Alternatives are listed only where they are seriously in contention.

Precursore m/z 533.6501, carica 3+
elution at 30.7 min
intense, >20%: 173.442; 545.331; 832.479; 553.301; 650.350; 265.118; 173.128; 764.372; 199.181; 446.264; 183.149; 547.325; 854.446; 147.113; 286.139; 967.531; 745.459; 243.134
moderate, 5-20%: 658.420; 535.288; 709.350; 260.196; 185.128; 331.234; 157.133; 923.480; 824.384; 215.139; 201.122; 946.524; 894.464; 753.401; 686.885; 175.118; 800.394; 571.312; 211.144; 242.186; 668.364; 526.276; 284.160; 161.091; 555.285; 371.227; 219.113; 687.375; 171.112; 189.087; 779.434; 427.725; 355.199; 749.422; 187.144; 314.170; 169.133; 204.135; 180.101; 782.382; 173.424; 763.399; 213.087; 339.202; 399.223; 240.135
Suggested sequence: ILALELEKVNDTLK - high, 90%
Elemental formula: C72H127N17O23 | Precursor mass error: -0.4 ppm | Backbone bonds with an ion: 4 of 13 | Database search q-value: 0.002 | From protein: Transcriptional regulator, sigma-54-dependent (prdR, Q17ZY8) | Protein positions: 243-256 | Species: Clostridioides difficile | Precursor neutral mass: 1597.928 Da
Fragment annotation: y1 = 147.11, a2 = 199.18, y2-18 = 242.19, y2 = 260.20, y12(2+) = 686.89, y8 = 946.52
Likely also present: EALKEPVSSIVDAIK [z=3] - b3 = 314.17, y3 = 331.23, y4 = 446.26, y5 = 545.33, b5 = 571.31, b6 = 668.36, y8 = 832.48

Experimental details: Organism(s): Clostridioides difficile 630. RNA-binding proteins of Clostridium difficile strain 630 were captured from cell lysate with biotinylated bait RNAs on streptavidin beads and identified by mass spectrometry. Sample details: strain: 630; material: cell lysate; extract: RNA-bait pull-down eluate (streptavidin beads). Proteolysis: trypsin. Instrument used: Orbitrap Fusion. Fragmentation used: HCD.